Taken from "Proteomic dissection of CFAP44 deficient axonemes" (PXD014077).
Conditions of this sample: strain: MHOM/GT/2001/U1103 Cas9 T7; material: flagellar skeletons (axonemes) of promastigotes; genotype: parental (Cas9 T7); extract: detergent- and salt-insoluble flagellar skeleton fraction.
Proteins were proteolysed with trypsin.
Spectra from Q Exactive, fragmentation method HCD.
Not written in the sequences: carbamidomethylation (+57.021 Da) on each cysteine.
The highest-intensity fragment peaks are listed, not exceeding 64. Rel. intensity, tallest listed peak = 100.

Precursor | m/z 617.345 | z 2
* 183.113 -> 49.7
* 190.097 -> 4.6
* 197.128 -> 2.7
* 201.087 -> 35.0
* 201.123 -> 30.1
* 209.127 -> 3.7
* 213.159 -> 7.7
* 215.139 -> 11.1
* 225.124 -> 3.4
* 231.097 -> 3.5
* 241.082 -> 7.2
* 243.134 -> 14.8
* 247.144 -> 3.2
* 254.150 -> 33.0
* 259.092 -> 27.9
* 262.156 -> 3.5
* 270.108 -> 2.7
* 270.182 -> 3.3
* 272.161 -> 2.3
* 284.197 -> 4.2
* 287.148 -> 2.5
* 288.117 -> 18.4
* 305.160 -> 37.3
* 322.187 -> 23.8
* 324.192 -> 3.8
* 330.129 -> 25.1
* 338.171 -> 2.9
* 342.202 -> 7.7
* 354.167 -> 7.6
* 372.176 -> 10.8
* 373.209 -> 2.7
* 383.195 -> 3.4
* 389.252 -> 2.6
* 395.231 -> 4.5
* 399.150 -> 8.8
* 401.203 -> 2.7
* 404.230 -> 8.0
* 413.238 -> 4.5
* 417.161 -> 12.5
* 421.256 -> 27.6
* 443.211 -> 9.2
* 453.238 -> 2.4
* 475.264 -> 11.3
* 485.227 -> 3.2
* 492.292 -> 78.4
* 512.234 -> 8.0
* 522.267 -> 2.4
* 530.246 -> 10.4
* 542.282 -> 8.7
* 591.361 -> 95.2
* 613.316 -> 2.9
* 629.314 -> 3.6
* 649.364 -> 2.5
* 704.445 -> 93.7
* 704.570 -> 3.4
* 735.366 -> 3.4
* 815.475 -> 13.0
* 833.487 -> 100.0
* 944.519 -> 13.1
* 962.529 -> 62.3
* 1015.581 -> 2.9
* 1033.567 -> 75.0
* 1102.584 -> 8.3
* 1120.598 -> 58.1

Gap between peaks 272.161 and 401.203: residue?
gap=129.042; residue=glutamate (E); residue mass=129.043

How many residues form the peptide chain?
Residue count: 11.

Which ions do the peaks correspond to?
322.187 (y_2 +FR); 421.256 (y_3 +V); 492.292 (y_4 +A); 591.361 (y_5 +V); 704.445 (y_6 +L); 833.487 (y_7 +E); 962.529 (y_8 +E); 1033.567 (y_9 +A); 1120.598 (y_10 +S); 201.123 (b_2 +LS); 272.161 (b_3 +A); 401.203 (b_4 +E); 530.246 (b_5 +E); 305.160 (y_2-17); 404.230 (y_3-17); 475.264 (y_4-17); 815.475 (y_7-18); 944.519 (y_8-18); 1102.584 (y_10-18); 183.113 (b_2-18); 254.150 (b_3-18); 383.195 (b_4-18); 512.234 (b_5-18); 373.209 (a_4); 201.087 (int AE); 213.159 (int LV); 215.139 (int EL-28); 225.124 (int EL-18); 231.097 (int EE-28); 241.082 (int EE-18); 243.134 (int EL); 247.144 (int VF); 259.092 (int EE); 270.108 (int SAE-18); 270.182 (int VAV); 284.197 (int LVA); 288.117 (int SAE); 324.192 (int ELV-18); 330.129 (int AEE); 342.202 (int ELV); 354.167 (int EEL-18); 372.176 (int EEL); 413.238 (int ELVA); 417.161 (int SAEE); 443.211 (int AEEL)

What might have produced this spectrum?
* LSAEELVAVFR (99%)